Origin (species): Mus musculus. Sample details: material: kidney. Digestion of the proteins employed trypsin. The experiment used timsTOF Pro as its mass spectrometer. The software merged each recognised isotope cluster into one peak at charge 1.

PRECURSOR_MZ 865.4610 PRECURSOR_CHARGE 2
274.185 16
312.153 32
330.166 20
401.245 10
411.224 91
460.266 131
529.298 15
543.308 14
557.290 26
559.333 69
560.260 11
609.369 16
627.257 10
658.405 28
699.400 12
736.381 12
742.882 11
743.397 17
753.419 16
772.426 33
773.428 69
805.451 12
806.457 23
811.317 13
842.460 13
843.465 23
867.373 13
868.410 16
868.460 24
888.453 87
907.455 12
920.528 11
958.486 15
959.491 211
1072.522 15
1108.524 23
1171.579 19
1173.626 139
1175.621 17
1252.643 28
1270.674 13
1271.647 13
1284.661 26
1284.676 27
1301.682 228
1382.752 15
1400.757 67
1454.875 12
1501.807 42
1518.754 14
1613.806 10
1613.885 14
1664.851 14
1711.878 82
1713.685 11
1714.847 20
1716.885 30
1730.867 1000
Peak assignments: 274.185 y2 +VR; 460.266 y3 +W; 559.333 y4 +V; 658.405 y5 +V; 773.428 y6 +D; 888.453 y7 +D; 959.491 y8 +A; 1173.626 y9 +K[hydroxyisobutyryl]; 1301.682 y10 +Q; 1400.757 y11 +V; 1501.807 y12 +T; 330.166 b3 +DLT; 557.290 b5 +VQ; 842.460 b7 +K[hydroxyisobutyryl]A; 1072.522 b9 +DD; 1171.579 b10 +V; 1284.661 y10-NH3; 1382.752 y11-H2O; 742.882 y12-NH3(2+); 312.153 b3-H2O; 411.224 b4-H2O; 753.419 b6-H2O; 1252.643 b11-H2O; 529.298 a5
Best candidate: DLTVQK[hydroxyisobutyryl]ADDVVWVR 90%
Mods: hydroxyisobutyrylation on K6
Calculated monoisotopic mass: 1728.9046 Da
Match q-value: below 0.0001
Protein match: Aspartate--tRNA ligase, cytoplasmic (Dars1, Q922B2)
Observed mass: 1728.907 Da